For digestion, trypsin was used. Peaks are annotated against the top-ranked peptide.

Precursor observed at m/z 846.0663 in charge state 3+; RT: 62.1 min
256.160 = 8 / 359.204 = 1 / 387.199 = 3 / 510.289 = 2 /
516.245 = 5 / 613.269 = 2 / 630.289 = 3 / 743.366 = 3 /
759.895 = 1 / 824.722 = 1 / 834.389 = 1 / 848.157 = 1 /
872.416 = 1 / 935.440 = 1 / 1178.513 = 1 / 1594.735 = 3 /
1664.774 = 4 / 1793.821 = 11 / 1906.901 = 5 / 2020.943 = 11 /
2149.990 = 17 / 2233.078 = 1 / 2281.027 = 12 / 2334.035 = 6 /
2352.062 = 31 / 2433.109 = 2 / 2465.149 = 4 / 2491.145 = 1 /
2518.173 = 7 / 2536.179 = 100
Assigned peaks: 510.289 -> y4 | 935.440 -> y7 | 1664.774 -> y14 | 1793.821 -> y15 | 1906.901 -> y16 | 2020.943 -> y17 | 2149.990 -> y18 | 2281.027 -> y19 | 2352.062 -> y20 | 2465.149 -> y21 | 516.245 -> b5 | 630.289 -> b6 | 743.366 -> b7 | 872.416 -> b8 | 2334.035 -> y20-H2O | 613.269 -> b6-NH3 | 2536.179 -> p
Top hit: ALAMENLEASADEQKYFDYTVK (90%)
PTMs: none; Molecular formula: C112H170N26O39S; Calculated mass: 2535.1839 Da; Precursor mass error: -2.7 ppm; Backbone bonds with an ion: 10 of 21; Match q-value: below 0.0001; Precursor neutral mass: 2535.177 Da; Residues whose order the peaks leave open: A9-K15, Y16-D18, Y19-K22